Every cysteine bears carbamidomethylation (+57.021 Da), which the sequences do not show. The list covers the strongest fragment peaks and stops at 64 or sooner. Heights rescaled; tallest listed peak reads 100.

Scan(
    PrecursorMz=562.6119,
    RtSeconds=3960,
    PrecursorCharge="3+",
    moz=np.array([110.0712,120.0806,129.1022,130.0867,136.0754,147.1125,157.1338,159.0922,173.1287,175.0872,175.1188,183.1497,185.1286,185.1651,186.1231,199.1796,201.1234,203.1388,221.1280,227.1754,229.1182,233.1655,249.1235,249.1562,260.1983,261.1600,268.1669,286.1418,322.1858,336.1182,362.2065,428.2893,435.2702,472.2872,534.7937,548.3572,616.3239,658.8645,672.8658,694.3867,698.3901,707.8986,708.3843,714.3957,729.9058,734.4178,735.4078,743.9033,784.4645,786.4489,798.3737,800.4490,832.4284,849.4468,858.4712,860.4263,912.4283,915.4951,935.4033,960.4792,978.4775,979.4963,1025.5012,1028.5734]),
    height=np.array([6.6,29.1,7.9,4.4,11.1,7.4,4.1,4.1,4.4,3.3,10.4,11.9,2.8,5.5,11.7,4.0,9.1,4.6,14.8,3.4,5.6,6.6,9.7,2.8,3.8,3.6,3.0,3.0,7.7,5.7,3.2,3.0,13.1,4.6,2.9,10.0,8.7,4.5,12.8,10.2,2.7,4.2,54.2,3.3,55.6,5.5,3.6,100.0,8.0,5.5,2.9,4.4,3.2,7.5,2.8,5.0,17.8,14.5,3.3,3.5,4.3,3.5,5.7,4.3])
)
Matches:
1. FLTCSVEDGELIFR | very high, 99%
PTMs: only the fixed ones
Mass error: +0.5 ppm
Cleavages seen: 9 of 13
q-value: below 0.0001
Observed mass: 1684.814 Da
Order taken from the database: F1-L2, C4-V6, G9-E10
Assigned peaks: {"y1+": 175.12, "y2+": 322.19, "y3+": 435.27, "y4+": 548.36, "y6+": 734.42, "y7+": 849.45, "y8+": 978.48, "b2+": 261.16, "b3+": 362.21, "y7-NH3+": 832.43, "y8-H2O+": 960.48, "a2+": 233.17, "imm. F": 120.08}

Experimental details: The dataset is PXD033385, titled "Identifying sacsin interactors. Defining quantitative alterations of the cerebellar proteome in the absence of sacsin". Species listed for the study: Homo sapiens and Mus musculus. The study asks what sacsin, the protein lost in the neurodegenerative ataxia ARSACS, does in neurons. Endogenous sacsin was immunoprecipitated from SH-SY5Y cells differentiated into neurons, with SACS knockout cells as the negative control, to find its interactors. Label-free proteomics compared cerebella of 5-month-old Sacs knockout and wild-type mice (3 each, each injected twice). Conditions of this sample: strain: C57BL/6; material: cerebellum; genotype: wild type; extract: whole tissue lysate (8 M urea); method: Orbitrap Exploris 480. Protein digestion was performed with trypsin. Peptide fragmentation: HCD.